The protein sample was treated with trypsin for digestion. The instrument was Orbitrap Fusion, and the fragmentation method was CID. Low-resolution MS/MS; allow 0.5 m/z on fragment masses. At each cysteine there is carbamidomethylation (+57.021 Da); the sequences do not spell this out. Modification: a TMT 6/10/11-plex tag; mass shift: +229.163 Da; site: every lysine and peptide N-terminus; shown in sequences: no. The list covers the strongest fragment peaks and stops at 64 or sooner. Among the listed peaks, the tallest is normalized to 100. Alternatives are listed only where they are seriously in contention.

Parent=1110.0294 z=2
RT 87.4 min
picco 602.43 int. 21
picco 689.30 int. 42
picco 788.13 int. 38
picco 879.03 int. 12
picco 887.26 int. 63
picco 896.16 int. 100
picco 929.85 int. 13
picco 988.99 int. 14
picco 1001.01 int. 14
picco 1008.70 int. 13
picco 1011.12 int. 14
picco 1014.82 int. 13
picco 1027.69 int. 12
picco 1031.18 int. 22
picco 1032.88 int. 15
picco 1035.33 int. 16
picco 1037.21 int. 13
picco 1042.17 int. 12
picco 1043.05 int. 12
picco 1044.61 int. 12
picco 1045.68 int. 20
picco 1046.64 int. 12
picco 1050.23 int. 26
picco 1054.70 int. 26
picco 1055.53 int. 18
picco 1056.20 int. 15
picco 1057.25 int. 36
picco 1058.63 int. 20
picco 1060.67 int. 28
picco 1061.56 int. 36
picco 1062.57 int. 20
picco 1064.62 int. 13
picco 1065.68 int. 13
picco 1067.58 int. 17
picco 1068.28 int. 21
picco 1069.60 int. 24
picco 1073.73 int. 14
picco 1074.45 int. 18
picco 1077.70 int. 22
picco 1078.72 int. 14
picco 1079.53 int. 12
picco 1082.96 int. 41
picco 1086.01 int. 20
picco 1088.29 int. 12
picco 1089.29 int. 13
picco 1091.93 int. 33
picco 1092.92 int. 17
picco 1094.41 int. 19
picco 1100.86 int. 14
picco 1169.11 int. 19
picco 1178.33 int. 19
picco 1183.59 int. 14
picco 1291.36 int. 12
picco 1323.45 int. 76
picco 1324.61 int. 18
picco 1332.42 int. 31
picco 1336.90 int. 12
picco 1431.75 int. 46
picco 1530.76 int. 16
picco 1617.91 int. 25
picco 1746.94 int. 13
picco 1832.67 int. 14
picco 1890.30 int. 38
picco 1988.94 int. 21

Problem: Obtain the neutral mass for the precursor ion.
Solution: Multiplying (m/z − 1.00728) by 2 gives a neutral mass of 2218.044 Da.

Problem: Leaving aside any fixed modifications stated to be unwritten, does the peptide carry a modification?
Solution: No reportable modification.

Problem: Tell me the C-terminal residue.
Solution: Arginine, written R.

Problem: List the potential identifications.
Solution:
- VGSESVVYTGDYNMTPDR, probability 99%

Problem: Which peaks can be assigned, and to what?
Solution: 896.16 y7, 1323.45 b11, 887.26 b7, 1431.75 y12, 689.30 b5, 788.13 b6, 1332.42 y11, 1050.23 b8 or y9-H2O, 1068.28 y9, 602.43 b4, 1169.11 y10, 1324.61 b11 isotope, 1530.76 y13, 1100.86 precursor-H2O^2, 1011.12 y8, 1832.67 b15

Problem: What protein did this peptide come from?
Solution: Integrator complex subunit 11 (INTS11, Q5TA45), residues 168 to 185.

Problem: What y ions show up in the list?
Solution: y7, y8, y9, y10, y11, y12 and y13.

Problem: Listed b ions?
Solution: b4, b5, b6, b7, b11 and b15.